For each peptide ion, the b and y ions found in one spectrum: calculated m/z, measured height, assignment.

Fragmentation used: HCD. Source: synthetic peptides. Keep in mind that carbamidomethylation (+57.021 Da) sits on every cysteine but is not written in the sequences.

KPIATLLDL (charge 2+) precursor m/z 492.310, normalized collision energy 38
x=132.102 i=90 ion=y1
x=226.155 i=16 ion=b2
x=247.129 i=72 ion=y2
x=256.166 i=1 ion=b5^2
x=339.239 i=43 ion=b3
x=360.213 i=1 ion=y3
x=410.276 i=24 ion=b4
x=511.324 i=42 ion=b5
x=624.408 i=100 ion=b6
x=737.492 i=23 ion=b7
x=852.519 i=17 ion=b8

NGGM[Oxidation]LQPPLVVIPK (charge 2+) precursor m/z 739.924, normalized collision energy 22
x=147.113 i=1 ion=y1
x=172.072 i=1 ion=b2
x=229.093 i=1 ion=b3
x=244.166 i=20 ion=y2
x=357.250 i=8 ion=y3
x=376.129 i=12 ion=b4
x=431.792 i=1 ion=y8^2
x=456.318 i=3 ion=y4
x=489.213 i=11 ion=b5
x=495.821 i=1 ion=y9^2
x=555.386 i=2 ion=y5
x=617.271 i=44 ion=b6
x=625.881 i=2 ion=y11^2
x=654.391 i=2 ion=y12^2
x=682.902 i=1 ion=y13^2
x=714.324 i=1 ion=b7
x=765.523 i=2 ion=y7
x=862.576 i=100 ion=y8
x=924.461 i=2 ion=b9
x=990.635 i=14 ion=y9
x=1023.529 i=2 ion=b10
x=1103.719 i=8 ion=y10
x=1122.598 i=6 ion=b11
x=1235.682 i=10 ion=b12

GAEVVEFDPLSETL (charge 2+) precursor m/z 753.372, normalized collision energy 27
x=129.066 i=22 ion=b2
x=132.102 i=25 ion=y1
x=233.150 i=76 ion=y2
x=258.108 i=72 ion=b3
x=357.177 i=100 ion=b4
x=362.192 i=3 ion=y3
x=449.224 i=9 ion=y4
x=456.245 i=54 ion=b5
x=585.288 i=29 ion=b6
x=659.361 i=70 ion=y6
x=732.356 i=21 ion=b7
x=774.388 i=25 ion=y7
x=847.383 i=16 ion=b8
x=921.456 i=5 ion=y8
x=944.436 i=2 ion=b9
x=1050.499 i=11 ion=y9
x=1057.520 i=11 ion=b10
x=1144.552 i=6 ion=b11
x=1149.567 i=7 ion=y10
x=1273.595 i=8 ion=b12
x=1374.642 i=2 ion=b13

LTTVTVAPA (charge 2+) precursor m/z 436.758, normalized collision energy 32
x=215.139 i=75 ion=b2
x=316.187 i=43 ion=b3
x=357.213 i=13 ion=y4
x=658.377 i=100 ion=y7
x=759.425 i=93 ion=y8
x=783.461 i=13 ion=b8

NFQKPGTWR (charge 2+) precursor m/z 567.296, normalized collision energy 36
x=175.119 i=21 ion=y1
x=262.119 i=16 ion=b2
x=361.198 i=3 ion=y2
x=372.711 i=1 ion=y6^2
x=387.201 i=1 ion=b7^2
x=390.177 i=11 ion=b3
x=519.267 i=7 ion=y4
x=616.320 i=100 ion=y5
x=744.415 i=17 ion=y6
x=872.474 i=9 ion=y7

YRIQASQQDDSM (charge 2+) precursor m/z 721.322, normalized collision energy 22
x=150.058 i=25 ion=y1
x=237.090 i=59 ion=y2
x=320.172 i=24 ion=b2
x=352.117 i=12 ion=y3
x=360.195 i=2 ion=b6^2
x=424.225 i=3 ion=b7^2
x=433.256 i=13 ion=b3
x=467.144 i=13 ion=y4
x=488.254 i=12 ion=b8^2
x=545.767 i=9 ion=b9^2
x=561.314 i=58 ion=b4
x=595.203 i=27 ion=y5
x=603.281 i=49 ion=b10^2
x=632.352 i=57 ion=b5
x=646.797 i=100 ion=b11^2
x=719.383 i=34 ion=b6
x=723.261 i=12 ion=y6
x=810.293 i=15 ion=y7
x=847.442 i=42 ion=b7
x=881.331 i=13 ion=y8
x=975.501 i=32 ion=b8
x=1009.389 i=3 ion=y9
x=1090.528 i=17 ion=b9
x=1122.473 i=6 ion=y10
x=1205.555 i=26 ion=b10
x=1292.587 i=10 ion=b11